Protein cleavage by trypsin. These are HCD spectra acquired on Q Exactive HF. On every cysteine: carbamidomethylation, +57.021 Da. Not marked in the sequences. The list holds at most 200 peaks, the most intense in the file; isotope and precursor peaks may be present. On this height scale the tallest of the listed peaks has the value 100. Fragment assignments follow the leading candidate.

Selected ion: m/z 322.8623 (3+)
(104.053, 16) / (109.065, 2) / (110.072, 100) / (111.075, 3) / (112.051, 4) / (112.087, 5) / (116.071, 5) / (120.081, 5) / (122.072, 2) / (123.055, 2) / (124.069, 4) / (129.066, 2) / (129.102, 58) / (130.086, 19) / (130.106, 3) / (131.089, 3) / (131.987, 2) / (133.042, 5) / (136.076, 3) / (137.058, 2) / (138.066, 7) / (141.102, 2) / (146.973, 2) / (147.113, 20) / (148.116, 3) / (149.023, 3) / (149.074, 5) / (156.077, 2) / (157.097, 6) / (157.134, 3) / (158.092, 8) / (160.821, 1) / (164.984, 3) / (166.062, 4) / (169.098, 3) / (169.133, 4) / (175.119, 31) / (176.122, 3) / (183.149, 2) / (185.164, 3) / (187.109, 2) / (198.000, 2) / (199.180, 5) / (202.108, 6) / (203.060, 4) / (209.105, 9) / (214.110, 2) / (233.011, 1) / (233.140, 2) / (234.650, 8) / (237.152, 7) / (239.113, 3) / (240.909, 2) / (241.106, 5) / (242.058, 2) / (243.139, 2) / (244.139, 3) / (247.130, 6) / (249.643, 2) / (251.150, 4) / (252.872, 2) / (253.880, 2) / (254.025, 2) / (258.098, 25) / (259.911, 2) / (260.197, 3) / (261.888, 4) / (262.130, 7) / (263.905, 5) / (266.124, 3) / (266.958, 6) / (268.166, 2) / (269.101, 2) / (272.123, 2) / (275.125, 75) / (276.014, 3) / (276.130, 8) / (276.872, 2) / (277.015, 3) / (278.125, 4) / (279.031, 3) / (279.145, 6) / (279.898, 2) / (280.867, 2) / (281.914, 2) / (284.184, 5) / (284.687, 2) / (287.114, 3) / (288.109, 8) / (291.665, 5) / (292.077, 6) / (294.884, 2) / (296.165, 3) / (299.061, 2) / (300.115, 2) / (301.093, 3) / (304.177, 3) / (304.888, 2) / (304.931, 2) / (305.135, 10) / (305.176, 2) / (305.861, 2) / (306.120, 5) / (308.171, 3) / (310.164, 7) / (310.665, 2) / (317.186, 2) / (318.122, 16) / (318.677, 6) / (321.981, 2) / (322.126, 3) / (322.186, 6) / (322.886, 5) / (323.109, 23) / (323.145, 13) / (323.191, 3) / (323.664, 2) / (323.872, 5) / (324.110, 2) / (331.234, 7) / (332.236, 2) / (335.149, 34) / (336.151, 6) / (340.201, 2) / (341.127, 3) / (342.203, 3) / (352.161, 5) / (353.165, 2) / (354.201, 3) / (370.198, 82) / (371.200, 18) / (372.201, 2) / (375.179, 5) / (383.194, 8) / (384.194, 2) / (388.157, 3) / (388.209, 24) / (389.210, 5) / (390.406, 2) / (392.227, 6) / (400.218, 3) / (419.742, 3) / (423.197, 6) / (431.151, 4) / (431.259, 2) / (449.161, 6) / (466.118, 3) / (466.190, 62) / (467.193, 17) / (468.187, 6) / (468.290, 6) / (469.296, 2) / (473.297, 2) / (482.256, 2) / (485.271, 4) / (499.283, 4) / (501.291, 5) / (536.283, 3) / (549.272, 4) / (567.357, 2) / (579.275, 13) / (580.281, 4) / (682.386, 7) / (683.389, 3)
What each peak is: 110.072 (imm(H)); 111.075 (imm(H) M+1); 129.102 (y1-H2O); 130.086 (y1-NH3); 130.106 (y1-H2O M+1); 131.089 (y1-NH3 M+1); 147.113 (y1); 148.116 (y1 M+1); 169.098 (b2-NH3); 234.650 (y4(2+)); 260.197 (y2); 268.166 (b3-NH3); 272.123 (int. GVD); 284.184 (y5(2+)); 284.687 (y5(2+) M+1); 308.171 (int. VHA); 310.164 (b6-NH3(2+)); 310.665 (b6-NH3(2+) M+1); 317.186 (prec-NH3(3+)); 318.677 (b6(2+)); 322.186 (int. HAL); 331.234 (y3); 332.236 (y3 M+1); 352.161 (int. DVH); 353.165 (int. DVH M+1); 383.194 (b4-NH3); 400.218 (b4); 419.742 (y8(2+)); 423.197 (int. DVHA); 468.290 (y4); 469.296 (y4 M+1); 482.256 (b5-NH3); 499.283 (b5); 567.357 (y5); 682.386 (y6); 683.389 (y6 M+1)
Ranked matches:
- KGVDVHALK, probability 99%
Monoisotopic mass: 965.5658 Da
Bonds covered: 7 of 8
Residues whose order the peaks leave open: G2-V3